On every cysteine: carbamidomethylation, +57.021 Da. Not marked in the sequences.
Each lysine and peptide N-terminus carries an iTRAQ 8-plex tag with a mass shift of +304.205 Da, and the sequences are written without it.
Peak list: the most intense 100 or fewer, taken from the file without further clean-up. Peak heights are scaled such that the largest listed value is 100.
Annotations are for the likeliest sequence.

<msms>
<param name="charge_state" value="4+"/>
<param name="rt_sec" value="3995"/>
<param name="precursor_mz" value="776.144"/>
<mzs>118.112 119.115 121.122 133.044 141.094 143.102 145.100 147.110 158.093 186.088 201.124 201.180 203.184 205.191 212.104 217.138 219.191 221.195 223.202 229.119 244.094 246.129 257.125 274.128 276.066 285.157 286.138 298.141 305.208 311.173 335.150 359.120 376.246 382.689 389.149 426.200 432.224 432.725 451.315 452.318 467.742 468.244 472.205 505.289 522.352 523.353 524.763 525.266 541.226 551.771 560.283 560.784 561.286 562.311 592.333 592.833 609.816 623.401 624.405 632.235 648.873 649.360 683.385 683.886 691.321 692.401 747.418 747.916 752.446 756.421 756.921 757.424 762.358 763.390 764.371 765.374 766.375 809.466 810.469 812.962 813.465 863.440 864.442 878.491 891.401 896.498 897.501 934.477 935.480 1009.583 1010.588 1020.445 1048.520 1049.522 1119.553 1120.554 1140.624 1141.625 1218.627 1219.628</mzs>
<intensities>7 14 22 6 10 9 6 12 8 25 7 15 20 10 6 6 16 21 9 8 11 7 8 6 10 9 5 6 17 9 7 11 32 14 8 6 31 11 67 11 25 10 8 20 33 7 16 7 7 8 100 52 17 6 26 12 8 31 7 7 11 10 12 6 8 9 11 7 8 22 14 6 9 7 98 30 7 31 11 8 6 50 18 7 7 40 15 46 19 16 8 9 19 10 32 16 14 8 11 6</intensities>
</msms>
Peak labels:
118.112 reporter
119.115 reporter
121.122 reporter
133.044 imm(C(cam))
158.093 y1-NH3
335.150 y2
592.333 b5(2+)
592.833 b5(2+) 13C
648.873 b6(2+)
683.385 b7-H2O(2+)
683.886 b7-H2O(2+) 13C
691.321 y5
747.418 b8-H2O(2+)
747.916 b8-H2O(2+) 13C
756.421 b8(2+)
756.921 b8(2+) 13C
757.424 b8(2+) 13C2
762.358 y6
812.962 b9(2+)
813.465 b9(2+) 13C
891.401 y7
1020.445 y8
Top candidate: KMEADLSQLQTEVEEAVQECR
ID confidence: strong, 90%
Mods: only the fixed ones
Monoisotopic mass: 3100.5630 Da
Matched intensity: 15%
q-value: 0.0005
Neutral mass: 3100.547 Da
Residues whose order the peaks leave open: K1-D5, S7-Q8, Q10-V13, V17-E19, C20-R21
Probably mixed in: AEGSDVANAVLDGADCIMLSGETAK (4+, m/z 776.40): b3 562.311, y3 623.401, y4 752.446, b5 764.371, y5 809.466, b6 863.440, y6 896.498, b7 934.477, y7 1009.583, b8 1048.520, y8 1140.624, b10 1218.627

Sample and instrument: Species sampled: Sus scrofa domesticus. Weaned piglets were fed a control diet (1.31% lysine), a lysine-deficient diet (0.83%), or a lysine-deficient diet followed by rescue with the control level, to test whether satellite cells and the mTORC1 pathway mediate lysine-driven muscle growth. Longissimus dorsi muscle from day 28 was analysed by 8-plex iTRAQ proteomics, with the three diet groups multiplexed in each run. Recorded for this sample: run type: fraction series; strain: Duroc x Landrace x Large White crossbred; material: longissimus dorsi skeletal muscle; multiplexed diets: control (1.31% lysine), lysine deficiency (0.83% lysine), lysine rescue, pooled reference; fraction: 10. The digesting enzyme was trypsin. How were the spectra acquired? On Orbitrap Fusion, using HCD.